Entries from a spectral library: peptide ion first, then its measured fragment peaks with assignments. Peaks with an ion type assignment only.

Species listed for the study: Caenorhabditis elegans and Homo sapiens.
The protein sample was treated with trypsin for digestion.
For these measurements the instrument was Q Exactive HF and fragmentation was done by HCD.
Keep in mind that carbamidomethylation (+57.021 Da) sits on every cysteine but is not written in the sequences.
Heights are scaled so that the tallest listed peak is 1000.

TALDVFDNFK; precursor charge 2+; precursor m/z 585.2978
- 84.081,156 <Imm-K-NH3>
- 86.097,1000 <Imm-L/I>
- 87.056,46 <Imm-N>
- 88.040,40 <Imm-D>
- 120.081,253 <Imm-F>
- 129.102,210 <y1-H2O>
- 130.087,98 <y1-NH3>
- 145.097,528 <a2>
- 147.113,188 <y1>
- 157.133,83 <internal-AL-CO>
- 173.092,499 <b2>
- 185.128,59 <internal-AL>
- 187.108,58 <internal-DV-CO>
- 201.123,213 <internal-LD-CO>
- 215.103,49 <internal-DV>
- 229.118,119 <internal-LD>
- 230.079,32 <internal-DN>
- 294.181,76 <y2>
- 300.156,38 <internal-ALD>
- 328.189,31 <internal-LDV>
- 377.146,60 <internal-FDN>
- 391.198,47 <y3-NH3>
- 401.205,30 <b4>
- 408.223,103 <y3>
- 506.222,37 <y4-NH3>
- 523.252,89 <y4>
- 670.321,146 <y5>
- 769.387,104 <y6>
- 884.413,158 <y7>
- 997.506,80 <y8>
Confidence: near certain